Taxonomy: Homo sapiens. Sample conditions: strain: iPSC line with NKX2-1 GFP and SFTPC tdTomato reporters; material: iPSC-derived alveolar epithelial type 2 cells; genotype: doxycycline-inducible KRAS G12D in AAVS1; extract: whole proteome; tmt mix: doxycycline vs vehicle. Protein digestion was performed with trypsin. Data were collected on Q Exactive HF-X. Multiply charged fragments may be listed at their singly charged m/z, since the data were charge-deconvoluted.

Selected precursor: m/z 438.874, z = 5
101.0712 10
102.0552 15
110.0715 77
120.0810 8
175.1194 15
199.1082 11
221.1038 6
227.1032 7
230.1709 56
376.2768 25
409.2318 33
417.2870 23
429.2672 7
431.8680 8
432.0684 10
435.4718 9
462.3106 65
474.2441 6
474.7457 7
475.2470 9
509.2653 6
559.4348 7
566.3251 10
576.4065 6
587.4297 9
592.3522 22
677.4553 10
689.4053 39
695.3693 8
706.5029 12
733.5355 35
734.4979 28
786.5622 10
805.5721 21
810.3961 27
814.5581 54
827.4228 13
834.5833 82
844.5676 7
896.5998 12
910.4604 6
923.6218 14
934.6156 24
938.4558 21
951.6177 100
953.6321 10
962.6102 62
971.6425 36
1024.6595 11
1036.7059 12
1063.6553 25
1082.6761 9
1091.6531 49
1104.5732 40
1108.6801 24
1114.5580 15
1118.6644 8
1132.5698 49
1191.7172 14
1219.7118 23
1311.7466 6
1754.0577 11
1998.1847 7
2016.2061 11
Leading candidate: (tmt)-K(tmt)FVEEQHTK(tmt)K(tmt) - 99%
Modified residues: a TMT 6/10/11-plex tag on the N-terminus, a TMT 6/10/11-plex tag on K1, a TMT 6/10/11-plex tag on K9 and a TMT 6/10/11-plex tag on K10
Molecular formula: C89[13C]16H172N20[15N]4O25
Calculated mass: 2189.3344 Da
Matched intensity: 47%
Backbone bonds with an ion: 9 of 9
Protein: Synapse-associated protein 1 (SYAP1, Q96A49)
Residues: 110-119
Precursor neutral mass: 2189.334 Da
What each peak is:
- 101.0712: imm. Q
- 102.0552: imm. E
- 110.0715: imm. H
- 120.0810: imm. F
- 230.1709: whole tag
- 376.2768: y_1
- 417.2870: b_3^2
- 435.4718: prec-NH3^5
- 559.4348: a_1
- 587.4297: b_1
- 706.5029: a_2
- 733.5355: y_2
- 734.4979: b_2
- 805.5721: a_3
- 834.5833: y_3
- 934.6156: a_4
- 953.6321: y_4-H2O
- 962.6102: b_4
- 971.6425: y_4
- 1063.6553: a_5
- 1082.6761: y_5-NH3
- 1091.6531: b_5
- 1191.7172: a_6
- 1219.7118: b_6